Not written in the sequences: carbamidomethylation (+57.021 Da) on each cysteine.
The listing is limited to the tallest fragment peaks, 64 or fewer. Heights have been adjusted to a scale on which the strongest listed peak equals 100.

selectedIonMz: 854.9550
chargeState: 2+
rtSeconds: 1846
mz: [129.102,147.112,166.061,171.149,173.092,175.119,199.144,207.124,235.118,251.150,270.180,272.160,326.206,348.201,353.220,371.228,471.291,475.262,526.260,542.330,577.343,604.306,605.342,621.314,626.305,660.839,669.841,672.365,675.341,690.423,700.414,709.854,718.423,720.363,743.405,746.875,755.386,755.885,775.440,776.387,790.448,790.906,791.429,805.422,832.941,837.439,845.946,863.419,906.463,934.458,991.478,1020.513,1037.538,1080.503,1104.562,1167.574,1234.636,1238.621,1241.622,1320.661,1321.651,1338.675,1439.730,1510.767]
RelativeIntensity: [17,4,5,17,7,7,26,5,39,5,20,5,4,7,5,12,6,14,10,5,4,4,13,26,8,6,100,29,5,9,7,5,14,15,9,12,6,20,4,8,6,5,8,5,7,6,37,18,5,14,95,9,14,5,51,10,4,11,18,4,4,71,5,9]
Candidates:
#1 KATGLAFNYAPGENKK (almost certain, 99%)
Calculated monoisotopic mass: 1707.8944 Da
Error: +0.6 ppm
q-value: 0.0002
Fragment matches: parent-H2O++ (845.946) | y6 (672.365) | y1-H2O (129.102) | b10 (1037.538) | y14-NH3++ (746.875) | y11 (1238.621) | y10 (1167.574) | y9 (1020.513) | y7 (743.405) | b13++ (660.839) | y14++ (755.386) | b5 (471.291) | b6 (542.330) | y8 (906.463) | y15++ (790.906) | y1 (147.112) | b13 (1320.661)
Probably mixed in: VVATPHLGASTAEAQTR (2+, m/z 854.95): y1 (175.119) | b2 (199.144) | b3 (270.180) | b4 (371.228) | y4 (475.262) | y5 (604.306) | b6 (605.342) | y6 (675.341) | b7 (718.423) | b8 (775.440) | y7 (776.387) | y8 (863.419) | y9 (934.458) | y10 (991.478) | y11 (1104.562) | b13 (1234.636) | y12 (1241.622) | y13 (1338.675) | y14 (1439.730) | y15 (1510.767)

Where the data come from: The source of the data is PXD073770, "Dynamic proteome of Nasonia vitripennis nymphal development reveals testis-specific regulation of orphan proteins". Species: Nasonia vitripennis. Cleavage enzyme: trypsin. The peptides were measured on Q Exactive HF.